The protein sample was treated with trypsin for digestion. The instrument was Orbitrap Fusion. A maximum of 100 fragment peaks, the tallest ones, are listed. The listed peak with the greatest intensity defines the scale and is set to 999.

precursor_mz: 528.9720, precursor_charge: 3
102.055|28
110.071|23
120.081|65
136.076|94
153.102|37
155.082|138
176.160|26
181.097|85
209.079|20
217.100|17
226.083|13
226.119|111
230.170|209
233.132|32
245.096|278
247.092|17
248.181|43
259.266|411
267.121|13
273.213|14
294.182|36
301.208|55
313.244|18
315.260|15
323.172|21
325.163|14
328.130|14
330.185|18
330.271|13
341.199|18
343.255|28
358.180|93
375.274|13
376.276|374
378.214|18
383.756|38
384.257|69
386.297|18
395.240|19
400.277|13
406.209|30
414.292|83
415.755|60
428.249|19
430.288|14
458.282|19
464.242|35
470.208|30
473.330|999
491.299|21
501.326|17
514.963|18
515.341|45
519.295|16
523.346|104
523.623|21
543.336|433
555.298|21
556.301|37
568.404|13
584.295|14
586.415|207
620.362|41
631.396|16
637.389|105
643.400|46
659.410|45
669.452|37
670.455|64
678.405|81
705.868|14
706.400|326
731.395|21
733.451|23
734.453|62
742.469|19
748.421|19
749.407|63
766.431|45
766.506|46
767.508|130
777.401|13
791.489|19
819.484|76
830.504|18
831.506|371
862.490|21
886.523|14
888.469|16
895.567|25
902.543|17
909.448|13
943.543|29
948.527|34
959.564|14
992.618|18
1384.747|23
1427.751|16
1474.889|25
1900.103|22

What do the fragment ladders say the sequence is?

Precursor: m/z 528.9720; charge: 3+; neutral mass: 1583.894 Da.

From the C-terminus, the y series, with water plus one proton (19.018) as its origin:
y1 376.276: +357.258 = K(+229.16)
y2 523.346: +147.070 = F
y3 637.389: +114.043 = N
y4 766.431: +129.042 = E
Mass difference, last y ion to MH+: 818.47 = an unresolved gap

We read the b series from the N-terminus, starting from a proton (1.007):
b1 301.208: +300.201 = A with the terminal +229.16
b2 414.292: +113.084 = L/I
b3 543.336: +129.044 = E
b4 706.400: +163.064 = Y
b5 819.484: +113.084 = L/I
b6 948.527: +129.043 = E
Subtract the last b ion from the whole peptide (MH+, less water): 618.36 = an unresolved gap

The peptide in the match is [TMT6plex]-AIEYLENFK[TMT6plex], at 1583.896 Da by calculation. Telling L from I takes more than these masses.

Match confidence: very strong
Identified fragments:
mz,ion
376.276,y1
523.346,y2
637.389,y3
766.431,y4
301.208,b1
414.292,b2
543.336,b3
706.400,b4
819.484,b5
948.527,b6
620.362,y3-NH3
748.421,y4-H2O
749.407,y4-NH3
862.490,y5-NH3
273.213,a1
386.297,a2
515.341,a3
678.405,a4
791.489,a5
102.055,immonium E
120.081,immonium F
136.076,immonium Y
230.170,whole tag